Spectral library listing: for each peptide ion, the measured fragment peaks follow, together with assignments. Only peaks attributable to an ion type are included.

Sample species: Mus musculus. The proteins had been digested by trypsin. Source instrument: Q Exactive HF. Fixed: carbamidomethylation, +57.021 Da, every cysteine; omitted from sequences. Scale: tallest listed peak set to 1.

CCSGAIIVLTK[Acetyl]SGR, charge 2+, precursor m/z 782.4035
126.091|0.04 immonium K(ac)-NH3 / 133.043|0.21 a1+ / 175.119|0.07 y1+
216.098|0.04 SGA internal / 232.140|0.04 y2+ / 293.073|0.07 a2+
305.091|0.04 CSG internal / 319.172|0.10 y3+ / 321.068|0.31 b2+
329.182|0.04 SGAI internal / 376.128|0.13 CSGA internal / 390.087|0.04 b3-H2O+
408.100|0.15 b3+ / 447.111|0.05 b4-H2O+ / 465.123|0.08 b4+
489.277|0.13 y4+ / 508.165|0.14 a5+ / 518.146|0.06 b5-H2O+
536.158|0.28 b5+ / 590.323|0.29 y5+ / 621.247|0.10 a6+
631.230|0.04 b6-H2O+ / 649.241|0.13 b6+ / 703.409|0.47 y6+
802.477|0.72 y7+ / 915.560|1.00 y8+ / 1028.643|0.55 y9+
1099.682|0.16 y10+ / 1156.703|0.32 y11+ / 1243.734|0.52 y12+
P(correct): 99%

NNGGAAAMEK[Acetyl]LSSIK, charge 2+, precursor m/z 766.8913
126.091|0.47 immonium K(ac)-NH3 / 129.103|0.42 y1-H2O+ / 147.113|0.43 y1+
201.123|0.29 LS internal / 212.066|0.62 b2-NH3+ / 229.093|0.91 b2+
269.088|0.42 b3-NH3+ / 326.110|0.43 b4-NH3+ / 343.134|0.24 b4+
347.228|0.35 y3+ / 431.195|0.31 MEK[Acetyl] internal / 434.259|0.66 y4+
544.277|0.23 MEK[Acetyl]L internal / 547.343|0.51 y5+ / 717.453|0.35 y6+
846.489|0.42 y7+ / 977.530|0.83 y8+ / 1048.573|1.00 y9+
1119.603|0.76 y10+ / 1247.662|0.28 y12+ / 1248.667|0.32 y12+ isotope
P(correct): 99%

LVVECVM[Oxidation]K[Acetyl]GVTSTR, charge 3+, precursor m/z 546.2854
126.092|0.52 immonium K(ac)-NH3 / 133.043|0.14 immonium C(cam) / 158.092|0.06 y1-NH3+
175.119|0.20 y1+ / 185.165|1.00 a2+ / 201.123|0.16 VT internal
213.159|0.44 b2+ / 229.119|0.19 VE internal / 363.198|0.24 y3+
371.136|0.11 VEC-H2O internal / 389.147|0.20 VEC internal / 407.144|0.09 CVM[Oxidation] internal
464.245|0.83 y4+ / 469.244|0.09 y8++ / 563.312|0.38 y5+
601.301|0.09 b5+ / 620.334|0.99 y6+ / 790.441|0.50 y7+
873.482|0.24 y8-CH4SO+ / 937.474|0.17 y8+ / 1132.578|0.10 y10-CH4SO+
P(correct): 99%